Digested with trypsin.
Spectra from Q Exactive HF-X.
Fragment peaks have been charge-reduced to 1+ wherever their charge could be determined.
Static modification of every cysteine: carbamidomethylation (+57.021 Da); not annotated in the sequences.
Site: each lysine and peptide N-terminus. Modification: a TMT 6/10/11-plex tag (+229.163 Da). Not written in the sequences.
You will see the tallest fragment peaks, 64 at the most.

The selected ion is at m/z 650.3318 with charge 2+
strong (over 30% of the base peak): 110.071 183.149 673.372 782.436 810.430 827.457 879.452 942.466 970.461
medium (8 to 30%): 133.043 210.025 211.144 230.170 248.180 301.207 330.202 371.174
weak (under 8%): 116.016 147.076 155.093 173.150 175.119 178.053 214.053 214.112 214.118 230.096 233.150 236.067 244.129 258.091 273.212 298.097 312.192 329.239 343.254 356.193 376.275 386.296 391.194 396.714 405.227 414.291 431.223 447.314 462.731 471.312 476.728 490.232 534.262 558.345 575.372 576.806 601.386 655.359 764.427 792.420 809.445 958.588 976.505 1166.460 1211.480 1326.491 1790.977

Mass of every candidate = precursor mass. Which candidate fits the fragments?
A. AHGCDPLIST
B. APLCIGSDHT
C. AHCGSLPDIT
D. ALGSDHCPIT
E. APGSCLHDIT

D; ALGSDHCPIT.

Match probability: 99%
Explained peaks:
m/z 110.071: imm. H
m/z 133.043: imm. C(cam)
m/z 183.149: int. PI-CO
m/z 211.144: int. PI
m/z 230.096: int. CP-CO
m/z 230.170: tag ion
m/z 233.150: y(2)
m/z 258.091: int. CP
m/z 273.212: a(1)
m/z 298.097: int. HC
m/z 301.207: b(1)
m/z 312.192: y(3)-H2O
m/z 330.202: y(3)
m/z 371.174: int. CPI
m/z 386.296: a(2)
m/z 396.714: b(6)-H2O^2+
m/z 414.291: b(2)
m/z 471.312: b(3)
m/z 476.728: b(7)-H2O^2+
m/z 490.232: y(4)
m/z 534.262: b(8)^2+
m/z 558.345: b(4)
m/z 655.359: b(5)-H2O
m/z 673.372: b(5)
m/z 782.436: a(6)
m/z 792.420: b(6)-H2O
m/z 810.430: b(6)
m/z 942.466: a(7)
m/z 970.461: b(7)